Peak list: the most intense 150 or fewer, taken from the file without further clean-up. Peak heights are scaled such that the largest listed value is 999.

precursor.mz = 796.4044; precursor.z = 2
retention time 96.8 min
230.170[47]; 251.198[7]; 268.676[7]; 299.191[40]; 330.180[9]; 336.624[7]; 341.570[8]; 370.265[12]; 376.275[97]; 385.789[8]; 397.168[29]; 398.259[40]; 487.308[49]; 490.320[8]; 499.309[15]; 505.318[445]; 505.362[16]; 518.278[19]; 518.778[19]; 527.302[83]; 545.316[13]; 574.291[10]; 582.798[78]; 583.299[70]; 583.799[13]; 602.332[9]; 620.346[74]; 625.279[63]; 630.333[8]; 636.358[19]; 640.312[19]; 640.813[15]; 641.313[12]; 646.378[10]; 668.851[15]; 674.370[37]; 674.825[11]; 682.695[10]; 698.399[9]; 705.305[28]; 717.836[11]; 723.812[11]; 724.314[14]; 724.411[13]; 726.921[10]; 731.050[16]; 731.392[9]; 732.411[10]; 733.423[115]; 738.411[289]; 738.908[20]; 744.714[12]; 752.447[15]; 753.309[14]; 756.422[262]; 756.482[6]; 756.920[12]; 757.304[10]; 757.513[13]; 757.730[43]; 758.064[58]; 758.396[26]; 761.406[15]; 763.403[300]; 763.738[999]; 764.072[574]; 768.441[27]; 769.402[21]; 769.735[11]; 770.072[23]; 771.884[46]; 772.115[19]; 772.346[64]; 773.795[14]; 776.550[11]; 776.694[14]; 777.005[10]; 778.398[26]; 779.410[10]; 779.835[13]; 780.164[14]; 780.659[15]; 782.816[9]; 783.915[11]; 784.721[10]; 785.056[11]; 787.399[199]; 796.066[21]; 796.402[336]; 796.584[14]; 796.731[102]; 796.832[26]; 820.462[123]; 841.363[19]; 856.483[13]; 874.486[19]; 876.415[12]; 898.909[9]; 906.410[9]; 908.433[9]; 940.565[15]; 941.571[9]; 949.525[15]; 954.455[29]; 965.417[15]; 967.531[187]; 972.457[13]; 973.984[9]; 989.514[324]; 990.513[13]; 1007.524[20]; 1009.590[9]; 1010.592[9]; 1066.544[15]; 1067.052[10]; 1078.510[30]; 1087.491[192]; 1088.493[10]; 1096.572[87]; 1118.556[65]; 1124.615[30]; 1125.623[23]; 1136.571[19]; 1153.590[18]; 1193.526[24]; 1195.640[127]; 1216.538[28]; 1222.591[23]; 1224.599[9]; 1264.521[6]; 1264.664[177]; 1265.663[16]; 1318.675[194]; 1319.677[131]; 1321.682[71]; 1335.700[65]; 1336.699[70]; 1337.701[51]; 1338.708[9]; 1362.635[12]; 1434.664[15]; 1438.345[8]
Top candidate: (+229.16)-S(+79.97)VEFSLDEK(+229.16) (confident)
Molecular formula: C62[13C]8H113N12[15N]2O25P
Calculated mass: 1590.7948 Da
Error: -0.3 ppm
Share of listed intensity explained: 38%
Cleavages seen: 8 of 8
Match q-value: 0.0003
Protein match: EELM2 domain-containing protein, putative (PF3D7_1141800, Q8IHU7)
Taxon: Plasmodium falciparum
Neutral mass: 1590.794 Da
Order taken from the database: none
Explained peaks: 376.275 (y1), 505.318 (y2), 620.346 (y3), 733.423 (y4), 820.462 (y5), 967.531 (y6), 1096.572 (y7), 1195.640 (y8), 397.168 (b1), 625.279 (b3), 772.346 (b4), 972.457 (b6), 1087.491 (b7), 1216.538 (b8), 487.308 (y2-H2O), 602.332 (y3-H2O), 949.525 (y6-H2O), 398.259 (b2-H3PO4), 527.302 (b3-H3PO4), 674.370 (b4-H3PO4), 761.406 (b5-H3PO4), 841.363 (b5-H2O), 874.486 (b6-H3PO4), 954.455 (b6-H2O), 989.514 (b7-H3PO4), 1118.556 (b8-H3PO4), 787.399 (precursor-H2O^2), 796.402 (precursor^2), 230.170 (cleaved tag), 990.513 (b7-H3PO4+i), 1088.493 (b7+i)

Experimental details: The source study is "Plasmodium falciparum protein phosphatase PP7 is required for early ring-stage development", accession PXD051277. The sample under study is from Plasmodium falciparum 3D7. Sample conditions: strain: 3D7 DiCre PP7-HA:loxP; material: schizonts (saponin-lysed parasite pellet); medium: RPMI 1640 with Albumax II in human erythrocytes; extract: SMOAC phosphopeptide enrichment, basic reversed-phase fractionation; tmt channels: vehicle (DMSO) vs rapamycin-induced PP7 disruption, 5 each; fraction: fraction 4. Proteins were digested with trypsin. Fragmentation was carried out by CID, with Orbitrap Eclipse as the instrument.